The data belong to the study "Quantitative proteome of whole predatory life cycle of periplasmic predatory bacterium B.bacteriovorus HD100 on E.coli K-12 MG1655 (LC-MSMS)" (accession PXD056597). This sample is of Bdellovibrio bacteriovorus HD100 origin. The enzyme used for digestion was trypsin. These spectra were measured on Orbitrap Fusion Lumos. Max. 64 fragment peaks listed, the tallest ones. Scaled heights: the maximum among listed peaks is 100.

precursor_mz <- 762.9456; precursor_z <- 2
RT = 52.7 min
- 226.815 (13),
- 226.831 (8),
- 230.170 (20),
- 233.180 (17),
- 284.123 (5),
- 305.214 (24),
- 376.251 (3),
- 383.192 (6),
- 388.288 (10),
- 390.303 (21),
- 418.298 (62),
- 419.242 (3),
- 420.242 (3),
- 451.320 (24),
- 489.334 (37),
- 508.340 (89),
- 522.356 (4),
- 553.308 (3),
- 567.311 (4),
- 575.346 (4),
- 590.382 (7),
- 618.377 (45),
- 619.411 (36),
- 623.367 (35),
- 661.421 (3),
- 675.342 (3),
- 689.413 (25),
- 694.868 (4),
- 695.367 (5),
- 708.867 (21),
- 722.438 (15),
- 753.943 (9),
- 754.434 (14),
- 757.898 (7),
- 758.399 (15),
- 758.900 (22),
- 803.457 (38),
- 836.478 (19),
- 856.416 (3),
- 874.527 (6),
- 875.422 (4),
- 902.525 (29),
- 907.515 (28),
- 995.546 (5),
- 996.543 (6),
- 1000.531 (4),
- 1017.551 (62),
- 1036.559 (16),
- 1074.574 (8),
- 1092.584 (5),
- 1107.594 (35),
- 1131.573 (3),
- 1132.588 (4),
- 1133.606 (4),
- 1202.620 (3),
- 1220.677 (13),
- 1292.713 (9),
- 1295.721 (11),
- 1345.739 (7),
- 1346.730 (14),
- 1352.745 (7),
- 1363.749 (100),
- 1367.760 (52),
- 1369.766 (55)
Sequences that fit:
1) (tmtpro)-LAEANVDGK(tmtpro) (prob. 0.99)
PTMs: a TMTpro tag on the N-terminus and a TMTpro tag on K9; Formula: C54[13C]14H115N13[15N]4O21; Monoisotopic mass: 1523.8805 Da; Matched intensity: 56%; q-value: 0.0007; Species: Bdellovibrio bacteriovorus
Labelled peaks:
- 226.815 (13) "?",
- 226.831 (8) "?",
- 230.170 (20) "?",
- 233.180 (17) "?",
- 284.123 (5) "?",
- 305.214 (24) "tag ion",
- 376.251 (3) "?",
- 383.192 (6) "?",
- 388.288 (10) "?",
- 390.303 (21) "a1",
- 418.298 (62) "b1",
- 419.242 (3) "?",
- 420.242 (3) "?",
- 451.320 (24) "y1",
- 489.334 (37) "b2",
- 508.340 (89) "y2",
- 522.356 (4) "?",
- 553.308 (3) "?",
- 567.311 (4) "?",
- 575.346 (4) "?",
- 590.382 (7) "a3",
- 618.377 (45) "b3",
- 619.411 (36) "?",
- 623.367 (35) "y3",
- 661.421 (3) "a4",
- 675.342 (3) "?",
- 689.413 (25) "b4",
- 694.868 (4) "?",
- 695.367 (5) "?",
- 708.867 (21) "?",
- 722.438 (15) "y4",
- 753.943 (9) "precursor-H2O 2+",
- 754.434 (14) "precursor-NH3 2+",
- 757.898 (7) "?",
- 758.399 (15) "?",
- 758.900 (22) "?",
- 803.457 (38) "b5",
- 836.478 (19) "y5",
- 856.416 (3) "?",
- 874.527 (6) "a6",
- 875.422 (4) "?",
- 902.525 (29) "b6",
- 907.515 (28) "y6",
- 995.546 (5) "?",
- 996.543 (6) "?",
- 1000.531 (4) "b7-NH3",
- 1017.551 (62) "b7",
- 1036.559 (16) "y7",
- 1074.574 (8) "b8",
- 1092.584 (5) "?",
- 1107.594 (35) "y8",
- 1131.573 (3) "?",
- 1132.588 (4) "?",
- 1133.606 (4) "?",
- 1202.620 (3) "?",
- 1220.677 (13) "?",
- 1292.713 (9) "?",
- 1295.721 (11) "?",
- 1345.739 (7) "?",
- 1346.730 (14) "?",
- 1352.745 (7) "?",
- 1363.749 (100) "?",
- 1367.760 (52) "?",
- 1369.766 (55) "?"